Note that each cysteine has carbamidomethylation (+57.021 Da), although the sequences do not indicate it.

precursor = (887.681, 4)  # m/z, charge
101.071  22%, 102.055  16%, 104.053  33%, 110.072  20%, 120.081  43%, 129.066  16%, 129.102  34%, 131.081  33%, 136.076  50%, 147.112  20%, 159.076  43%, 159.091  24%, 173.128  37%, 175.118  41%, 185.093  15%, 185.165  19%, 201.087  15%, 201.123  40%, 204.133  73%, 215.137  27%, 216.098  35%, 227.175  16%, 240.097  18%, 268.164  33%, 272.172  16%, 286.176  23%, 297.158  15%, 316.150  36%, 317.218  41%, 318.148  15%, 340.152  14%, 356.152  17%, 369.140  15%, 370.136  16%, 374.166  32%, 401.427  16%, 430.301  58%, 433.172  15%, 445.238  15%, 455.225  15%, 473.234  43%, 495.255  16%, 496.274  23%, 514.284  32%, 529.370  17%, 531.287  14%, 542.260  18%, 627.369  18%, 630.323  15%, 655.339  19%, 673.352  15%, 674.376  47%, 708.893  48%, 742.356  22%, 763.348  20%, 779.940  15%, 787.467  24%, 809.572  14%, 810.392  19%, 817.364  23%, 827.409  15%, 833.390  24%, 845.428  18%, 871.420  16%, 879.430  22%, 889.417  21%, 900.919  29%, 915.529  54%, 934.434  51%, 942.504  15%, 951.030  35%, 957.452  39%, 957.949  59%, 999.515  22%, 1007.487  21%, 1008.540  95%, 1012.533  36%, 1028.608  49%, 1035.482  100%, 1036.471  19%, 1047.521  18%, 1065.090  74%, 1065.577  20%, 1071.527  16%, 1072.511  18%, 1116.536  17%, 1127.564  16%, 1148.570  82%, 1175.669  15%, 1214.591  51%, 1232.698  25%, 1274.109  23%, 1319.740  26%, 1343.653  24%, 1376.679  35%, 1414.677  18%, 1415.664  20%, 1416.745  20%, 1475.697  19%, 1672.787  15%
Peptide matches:
1) SASQVSLDTLSLDSMVLEEQAESDGSDSHVLLGK | very strong, 99%
Modifications: none; Formula: C147H243N39O60S; Monoisotopic mass: 3546.6883 Da; Intensity explained: 36%; Backbone bonds with an ion: 18 of 33; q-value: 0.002; Protein: Bridge-like lipid transfer protein family member 3B (Bltp3b, A2RSJ4); Organism: Mus musculus; Measured neutral mass: 3546.695 Da; Stretches of unproven order: S1-A2, S3-Q4, S6-L7, D8-T9, L10-S14, M15-V16, E18-Q20, G25-H29
Assignments:
204.133,y2
957.949,y18++ isotope
430.301,y4
1214.591,y12
473.234,b5
159.076,b2
317.218,y3
957.452,y18++
1012.533,y10
316.150,internal-SLD
129.102,y1-H2O
104.053,M immonium
131.081,a2
374.166,b4
900.919,y17++
1343.653,y13
101.071,Q immonium
889.417,b9
147.112,y1
1415.664,y14 isotope
110.072,H immonium
655.339,b7-H2O
1072.511,y20++
1414.677,y14
542.260,b6-H2O
356.152,b4-H2O
529.370,y5
1071.527,b11-H2O
102.055,E immonium
1127.564,y11
871.420,b9-H2O
445.238,a5
318.148,internal-SMV
673.352,b7
455.225,b5-H2O
1672.787,b32++
433.172,internal-DSMV

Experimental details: The study covers Mus musculus and Rattus norvegicus. Sample conditions: material: brain plasma membrane-enriched fraction; genotype: TRPC1 knockout; treatment: affinity purification with anti-TRPC1 antibodies (1A+1B); extract: solubilised in ComplexioLyte CL-91. Peptides were produced with trypsin as the protease.